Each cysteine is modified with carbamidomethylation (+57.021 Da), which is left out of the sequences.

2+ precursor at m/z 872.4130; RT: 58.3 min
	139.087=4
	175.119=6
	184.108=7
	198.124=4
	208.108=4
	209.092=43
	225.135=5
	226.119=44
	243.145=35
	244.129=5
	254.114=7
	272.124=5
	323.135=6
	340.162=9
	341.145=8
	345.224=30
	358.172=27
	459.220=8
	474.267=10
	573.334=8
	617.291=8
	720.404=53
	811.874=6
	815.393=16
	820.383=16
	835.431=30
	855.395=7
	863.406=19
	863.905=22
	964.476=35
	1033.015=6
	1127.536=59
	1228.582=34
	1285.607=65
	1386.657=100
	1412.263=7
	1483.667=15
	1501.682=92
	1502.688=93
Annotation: {"175.119": "y1", "225.135": "b2-H2O", "226.119": "b2-NH3", "243.145": "b2", "244.129": "internal-KD", "340.162": "b3-H2O", "341.145": "b3-NH3", "345.224": "y3", "358.172": "b3", "459.220": "b4", "474.267": "y4", "573.334": "y5", "617.291": "b6", "720.404": "y6", "815.393": "y14++", "835.431": "y7", "863.406": "precursor-H2O++", "863.905": "precursor-NH3++", "964.476": "y8", "1127.536": "y9", "1228.582": "y10", "1285.607": "y11", "1386.657": "y12", "1483.667": "y13-H2O", "1501.682": "y13", "1502.688": "y13 M+1"}
Assignment: NKDTGTYEDFVEGLR (confident)
Modified residues: none
Formula: C75H114N20O28
Mass error: +0.2 ppm
Share of listed intensity explained: 87%
Bond coverage: 13 of 14
Precursor neutral mass: 1742.811 Da
Order taken from the database: G13-L14

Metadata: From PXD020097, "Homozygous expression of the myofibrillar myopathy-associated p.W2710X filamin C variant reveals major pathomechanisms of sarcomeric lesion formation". This one is from Mus musculus. Sample conditions: material: soleus muscle fiber sarcoplasm, laser-microdissected; extract: tryptic digest. Protein cleavage by trypsin. The spectra were recorded on Q Exactive.